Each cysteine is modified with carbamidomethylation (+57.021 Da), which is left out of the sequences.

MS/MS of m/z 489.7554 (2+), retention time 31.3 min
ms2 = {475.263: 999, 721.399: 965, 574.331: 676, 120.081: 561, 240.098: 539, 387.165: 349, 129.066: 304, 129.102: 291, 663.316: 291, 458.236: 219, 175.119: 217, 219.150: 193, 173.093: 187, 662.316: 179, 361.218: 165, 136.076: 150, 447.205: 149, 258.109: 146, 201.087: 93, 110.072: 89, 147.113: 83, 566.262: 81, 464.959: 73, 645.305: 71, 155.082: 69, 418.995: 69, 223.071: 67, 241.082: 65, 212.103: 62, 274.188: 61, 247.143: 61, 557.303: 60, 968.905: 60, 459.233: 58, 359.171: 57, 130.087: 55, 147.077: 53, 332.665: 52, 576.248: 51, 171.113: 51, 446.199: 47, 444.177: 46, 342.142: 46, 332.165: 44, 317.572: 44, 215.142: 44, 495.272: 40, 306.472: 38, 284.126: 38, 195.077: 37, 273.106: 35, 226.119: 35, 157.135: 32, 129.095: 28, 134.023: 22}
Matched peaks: 175.119 (y1+), 274.188 (y2+), 361.218 (y3+), 475.263 (y4+), 574.331 (y5+), 721.399 (y6+), 258.109 (b2+), 458.236 (y4-NH3+), 557.303 (y5-NH3+), 240.098 (b2-H2O+), 241.082 (b2-NH3+), 387.165 (b3-H2O+), 219.150 (internal-FV-CO), 247.143 (internal-FV), 120.081 (Imm-F)
Proposed sequence: EQFVNSVR
Confidence: confident, 99%
Precursor error: +3.3 ppm
Bonds covered: 6 of 7
Protein's organism: Homo sapiens
Observed mass: 977.496 Da
Order not shown by the fragments: E1-Q2

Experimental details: Derived from Homo sapiens. Fragmented using HCD.